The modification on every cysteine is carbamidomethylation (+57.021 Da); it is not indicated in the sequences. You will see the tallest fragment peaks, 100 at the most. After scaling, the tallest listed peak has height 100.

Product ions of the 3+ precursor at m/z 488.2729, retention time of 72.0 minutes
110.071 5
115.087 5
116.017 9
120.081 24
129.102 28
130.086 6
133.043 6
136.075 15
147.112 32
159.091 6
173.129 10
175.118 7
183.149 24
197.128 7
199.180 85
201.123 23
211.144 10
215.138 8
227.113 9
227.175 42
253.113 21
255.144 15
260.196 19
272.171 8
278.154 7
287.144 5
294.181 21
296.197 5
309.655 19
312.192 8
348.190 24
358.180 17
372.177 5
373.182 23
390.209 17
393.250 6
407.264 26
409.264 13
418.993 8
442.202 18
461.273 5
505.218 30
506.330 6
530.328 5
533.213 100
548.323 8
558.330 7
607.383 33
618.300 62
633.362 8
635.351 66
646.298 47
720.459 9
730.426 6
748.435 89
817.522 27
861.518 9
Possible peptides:
* SRECLPLTVFLK (prob. 0.99)
Modified residues: only the fixed ones | Molecular formula: C66H111N17O18S | Order taken from the database: S1-E3
Peak assignments: Imm-F (120.08), y1-H2O (129.10), y1-NH3 (130.09), Imm-C(cam) (133.04), y1 (147.11), b2-NH3 (227.11), y2 (260.20), internal PLT-H2O (294.18), internal PLT (312.19), internal TVF (348.19), b6++ (372.18), b3 (373.18), y3 (407.26), y7++ (409.26), internal LTVF (461.27), a4 (505.22), y4 (506.33), b4 (533.21), internal PLTVF (558.33), y5 (607.38), a5 (618.30), b5 (646.30), y6 (720.46), y7 (817.52)

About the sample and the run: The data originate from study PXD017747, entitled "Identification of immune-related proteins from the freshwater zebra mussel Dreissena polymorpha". Taxon: Dreissena polymorpha. Proteins were cut into peptides with trypsin. Analysis was carried out on Q Exactive HF.